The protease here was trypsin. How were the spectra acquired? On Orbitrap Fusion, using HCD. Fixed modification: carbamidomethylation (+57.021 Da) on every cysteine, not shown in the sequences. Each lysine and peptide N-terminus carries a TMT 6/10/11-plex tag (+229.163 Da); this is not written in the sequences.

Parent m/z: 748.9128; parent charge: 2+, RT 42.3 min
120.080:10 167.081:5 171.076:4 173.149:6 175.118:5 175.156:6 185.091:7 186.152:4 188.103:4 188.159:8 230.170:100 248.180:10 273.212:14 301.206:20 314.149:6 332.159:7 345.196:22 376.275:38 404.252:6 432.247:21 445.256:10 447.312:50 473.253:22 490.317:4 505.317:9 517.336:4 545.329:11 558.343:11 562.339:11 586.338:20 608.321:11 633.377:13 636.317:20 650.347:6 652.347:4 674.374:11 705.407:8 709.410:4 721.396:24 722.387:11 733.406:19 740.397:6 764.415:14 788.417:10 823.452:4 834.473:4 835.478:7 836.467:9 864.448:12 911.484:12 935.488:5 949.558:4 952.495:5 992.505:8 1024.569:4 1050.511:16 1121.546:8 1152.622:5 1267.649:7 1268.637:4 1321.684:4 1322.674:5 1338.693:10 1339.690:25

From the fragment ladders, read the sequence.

Precursor m/z 748.9128, charge 2+, neutral mass 1495.811 Da.

y ladder, starting at 19.018 for water plus a proton, read from the C-terminus:
y1 376.275: +357.257 = K(+229.16)
y2 505.317: +129.042 = E
y3 633.377: +128.060 = Q
y4 764.415: +131.038 = M
y5 911.484: +147.069 = F
y6 1024.569: +113.085 = L/I
y7 1152.622: +128.053 = Q
Intact peptide (MH+) less the final y ion: 344.20 = D with the terminal +229.16

Beginning at a proton (1.007), read the b ions from the N-terminus:
b1 345.196: +344.189 = D with the terminal +229.16
b2 473.253: +128.057 = Q
b3 586.338: +113.085 = L/I
b4 733.406: +147.068 = F
b5 864.448: +131.042 = M
b6 992.505: +128.057 = Q
b7 1121.546: +129.041 = E
The gap from the last b ion to the whole peptide (MH+, less water) is 357.26, which corresponds to K(+229.16)

This spectrum was matched to DQLFMQEK, which has a computed mass of 1495.811 Da. The mass differences alone cannot distinguish L from I.

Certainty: 0.99
Ion assignments: y1 at 376.275; y2 at 505.317; y3 at 633.377; y4 at 764.415; y5 at 911.484; y6 at 1024.569; y7 at 1152.622; b1 at 345.196; b2 at 473.253; b3 at 586.338; b4 at 733.406; b5 at 864.448; b6 at 992.505; b7 at 1121.546; a2 at 445.256; a3 at 558.343; a4 at 705.407; parent-NH3^2+ at 740.397; Imm-F at 120.080; intact tag at 230.170